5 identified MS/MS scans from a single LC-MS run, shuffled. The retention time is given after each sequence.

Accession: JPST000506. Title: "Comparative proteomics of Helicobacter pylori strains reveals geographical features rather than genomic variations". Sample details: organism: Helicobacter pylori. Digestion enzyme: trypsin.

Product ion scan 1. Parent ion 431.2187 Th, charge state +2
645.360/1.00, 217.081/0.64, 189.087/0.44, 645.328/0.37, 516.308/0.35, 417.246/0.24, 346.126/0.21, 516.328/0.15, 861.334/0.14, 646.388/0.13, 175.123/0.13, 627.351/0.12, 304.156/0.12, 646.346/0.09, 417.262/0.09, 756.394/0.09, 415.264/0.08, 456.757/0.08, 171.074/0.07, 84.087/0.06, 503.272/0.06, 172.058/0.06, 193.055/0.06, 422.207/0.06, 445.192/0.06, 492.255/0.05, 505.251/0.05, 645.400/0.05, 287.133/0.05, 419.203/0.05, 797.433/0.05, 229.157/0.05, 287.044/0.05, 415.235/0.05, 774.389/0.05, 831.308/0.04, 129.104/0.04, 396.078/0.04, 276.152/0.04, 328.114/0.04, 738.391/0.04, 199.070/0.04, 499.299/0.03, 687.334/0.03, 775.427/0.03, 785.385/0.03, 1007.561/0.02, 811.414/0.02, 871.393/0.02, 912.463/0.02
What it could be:
1. SEEVLER (near certain)
What each peak is:
* 304.156 = y2
* 417.246 = y3
* 516.308 = y4
* 645.360 = y5
* 774.389 = y6
* 217.081 = b2
* 346.126 = b3
* 445.192 = b4
* 287.133 = y2-NH3
* 627.351 = y5-H2O
* 756.394 = y6-H2O
* 199.070 = b2-H2O
* 328.114 = b3-H2O
* 189.087 = a2
* 422.207 = p-H2O^2
Retention time: 102.4 min

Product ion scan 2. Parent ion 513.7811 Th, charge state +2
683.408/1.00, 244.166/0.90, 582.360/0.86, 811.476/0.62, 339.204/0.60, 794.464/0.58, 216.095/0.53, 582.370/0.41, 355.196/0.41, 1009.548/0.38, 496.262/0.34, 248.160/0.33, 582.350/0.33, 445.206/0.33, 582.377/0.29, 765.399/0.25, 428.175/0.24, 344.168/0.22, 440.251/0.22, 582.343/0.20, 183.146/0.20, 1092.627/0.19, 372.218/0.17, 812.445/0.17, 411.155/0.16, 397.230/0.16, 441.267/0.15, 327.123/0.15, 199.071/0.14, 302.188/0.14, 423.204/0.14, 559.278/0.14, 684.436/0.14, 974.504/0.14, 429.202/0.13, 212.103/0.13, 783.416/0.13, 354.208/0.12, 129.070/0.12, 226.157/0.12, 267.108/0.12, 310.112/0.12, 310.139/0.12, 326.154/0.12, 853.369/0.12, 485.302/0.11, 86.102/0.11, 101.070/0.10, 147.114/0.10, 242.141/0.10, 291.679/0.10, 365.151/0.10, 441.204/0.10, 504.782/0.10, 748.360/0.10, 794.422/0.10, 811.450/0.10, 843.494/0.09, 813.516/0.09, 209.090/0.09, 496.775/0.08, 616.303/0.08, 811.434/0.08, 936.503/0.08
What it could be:
1. TNQTPIQPK (near certain)
What each peak is:
* 147.114 = y1
* 244.166 = y2
* 372.218 = y3
* 485.302 = y4
* 582.360 = y5
* 291.679 = y5^2
* 683.408 = y6
* 811.476 = y7
* 216.095 = b2
* 445.206 = b4
* 226.157 = y2-H2O
* 355.196 = y3-NH3
* 397.230 = y7-H2O^2
* 199.071 = b2-NH3
* 428.175 = b4-NH3
* 765.399 = b7-H2O
* 504.782 = p-H2O^2
* 339.204 = int(PIQ)
* 440.251 = int(QTPI)
* 101.070 = imm Q
Retention time: 83.6 min

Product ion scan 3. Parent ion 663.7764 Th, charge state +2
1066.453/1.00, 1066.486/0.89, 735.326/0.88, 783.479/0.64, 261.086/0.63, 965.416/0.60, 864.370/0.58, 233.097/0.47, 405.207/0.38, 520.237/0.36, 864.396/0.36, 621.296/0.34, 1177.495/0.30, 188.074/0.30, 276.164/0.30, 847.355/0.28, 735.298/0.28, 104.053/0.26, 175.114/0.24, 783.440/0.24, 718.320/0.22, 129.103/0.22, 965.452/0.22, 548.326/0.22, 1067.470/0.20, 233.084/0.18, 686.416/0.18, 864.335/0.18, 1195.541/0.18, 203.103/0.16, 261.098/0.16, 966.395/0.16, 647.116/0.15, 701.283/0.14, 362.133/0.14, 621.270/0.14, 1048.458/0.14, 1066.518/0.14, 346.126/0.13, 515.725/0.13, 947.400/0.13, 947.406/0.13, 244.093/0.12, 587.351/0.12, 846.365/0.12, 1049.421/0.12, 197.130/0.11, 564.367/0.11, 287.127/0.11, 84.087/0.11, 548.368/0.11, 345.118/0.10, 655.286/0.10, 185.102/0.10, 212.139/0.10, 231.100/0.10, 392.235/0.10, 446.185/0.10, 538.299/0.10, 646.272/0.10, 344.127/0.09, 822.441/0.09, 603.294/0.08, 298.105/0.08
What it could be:
1. METTENTDETR (near certain)
What each peak is:
* 276.164 = y2
* 405.207 = y3
* 520.237 = y4
* 621.296 = y5
* 735.326 = y6
* 864.370 = y7
* 965.416 = y8
* 1066.453 = y9
* 261.086 = b2
* 362.133 = b3
* 846.365 = y7-H2O
* 847.355 = y7-NH3
* 947.406 = y8-H2O
* 1048.458 = y9-H2O
* 1049.421 = y9-NH3
* 1177.495 = y10-H2O
* 344.127 = b3-H2O
* 233.097 = a2
* 203.103 = int(TT)
* 244.093 = int(EN)
* 346.126 = int(TDE)
* 446.185 = int(TTEN)
* 104.053 = imm M
Retention time: 76.3 min

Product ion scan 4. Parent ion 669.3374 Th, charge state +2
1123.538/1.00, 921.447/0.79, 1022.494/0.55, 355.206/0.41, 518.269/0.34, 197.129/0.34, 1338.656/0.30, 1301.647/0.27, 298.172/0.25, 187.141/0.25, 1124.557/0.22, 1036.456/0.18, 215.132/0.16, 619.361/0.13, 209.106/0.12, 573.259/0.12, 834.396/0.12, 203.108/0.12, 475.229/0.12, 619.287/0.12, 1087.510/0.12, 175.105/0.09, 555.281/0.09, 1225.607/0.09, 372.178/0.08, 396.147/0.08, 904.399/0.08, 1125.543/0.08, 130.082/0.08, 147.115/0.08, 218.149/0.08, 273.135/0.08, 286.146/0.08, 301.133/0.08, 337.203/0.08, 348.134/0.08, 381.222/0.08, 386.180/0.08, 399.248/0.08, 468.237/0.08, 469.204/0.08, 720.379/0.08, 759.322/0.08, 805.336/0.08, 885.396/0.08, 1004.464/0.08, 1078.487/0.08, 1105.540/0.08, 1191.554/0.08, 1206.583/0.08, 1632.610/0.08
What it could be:
1. ITTTSNTTYHAK (near certain)
What each peak is:
* 147.115 = y1
* 218.149 = y2
* 355.206 = y3
* 518.269 = y4
* 720.379 = y6
* 834.396 = y7
* 921.447 = y8
* 1022.494 = y9
* 1123.538 = y10
* 1191.554 = b11
* 904.399 = y8-NH3
* 1004.464 = y9-H2O
* 1105.540 = y10-H2O
* 1206.583 = y11-H2O
* 197.129 = b2-H2O
* 298.172 = b3-H2O
* 187.141 = a2
Retention time: 77.3 min

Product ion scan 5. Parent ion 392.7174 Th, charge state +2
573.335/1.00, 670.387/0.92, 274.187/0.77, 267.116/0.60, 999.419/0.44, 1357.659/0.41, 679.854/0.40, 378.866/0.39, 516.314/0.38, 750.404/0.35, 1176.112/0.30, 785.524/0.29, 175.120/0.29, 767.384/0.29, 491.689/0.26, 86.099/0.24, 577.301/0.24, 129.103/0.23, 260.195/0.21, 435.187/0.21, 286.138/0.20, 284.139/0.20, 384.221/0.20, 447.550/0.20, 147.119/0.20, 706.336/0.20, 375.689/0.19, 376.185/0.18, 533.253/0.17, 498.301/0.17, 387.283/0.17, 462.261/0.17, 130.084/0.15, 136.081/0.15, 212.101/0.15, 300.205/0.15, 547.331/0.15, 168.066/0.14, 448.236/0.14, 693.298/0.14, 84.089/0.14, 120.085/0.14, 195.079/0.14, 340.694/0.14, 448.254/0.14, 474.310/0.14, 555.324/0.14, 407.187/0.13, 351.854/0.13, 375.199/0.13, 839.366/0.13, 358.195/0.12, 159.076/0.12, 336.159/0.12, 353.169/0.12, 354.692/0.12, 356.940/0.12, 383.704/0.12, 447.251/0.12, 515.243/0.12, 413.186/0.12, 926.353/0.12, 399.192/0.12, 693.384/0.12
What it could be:
1. NPGELVR (near certain)
What each peak is:
* 175.120 = y1
* 274.187 = y2
* 516.314 = y4
* 573.335 = y5
* 670.387 = y6
* 212.101 = b2
* 498.301 = y4-H2O
* 555.324 = y5-H2O
* 195.079 = b2-NH3
Retention time: 101.8 min